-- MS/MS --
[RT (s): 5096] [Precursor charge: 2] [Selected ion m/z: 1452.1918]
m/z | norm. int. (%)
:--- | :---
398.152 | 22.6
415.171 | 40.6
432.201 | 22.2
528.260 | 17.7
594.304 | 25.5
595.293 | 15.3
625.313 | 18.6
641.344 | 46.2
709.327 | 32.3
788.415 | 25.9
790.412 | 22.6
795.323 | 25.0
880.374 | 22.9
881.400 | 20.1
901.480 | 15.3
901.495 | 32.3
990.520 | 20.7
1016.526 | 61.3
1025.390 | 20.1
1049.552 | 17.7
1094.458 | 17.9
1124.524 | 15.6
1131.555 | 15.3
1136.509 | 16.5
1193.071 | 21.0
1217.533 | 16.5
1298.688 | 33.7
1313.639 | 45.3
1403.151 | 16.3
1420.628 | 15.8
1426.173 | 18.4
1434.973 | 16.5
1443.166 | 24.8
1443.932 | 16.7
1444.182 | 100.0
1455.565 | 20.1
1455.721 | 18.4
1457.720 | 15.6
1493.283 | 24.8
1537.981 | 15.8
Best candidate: NYHLIFIDNPVGTGFSFTGNDQGYAR
Probability correct: 90%
Could also be: none close
Calculated mass: 2902.3675 Da | Mass error: +0.5 ppm | Cleavages seen: 9 of 25 | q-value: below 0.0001 | Neutral mass: 2902.369 Da | Residues the ladder does not order: N1-Y2, N9-N20, Q22-R26
Explained peaks:
b3-NH3 398.152
b3 415.171
b4 528.260
y5 594.304
b5 641.344
y6 709.327
b6 788.415
b7 901.495
b8 1016.526
y24++ 1313.639
parent-H2O++ 1443.166

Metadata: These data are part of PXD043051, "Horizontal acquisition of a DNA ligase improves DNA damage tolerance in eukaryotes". Taxonomy: Adineta vaga. Digestion protease: trypsin. Acquisition was done on timsTOF Pro.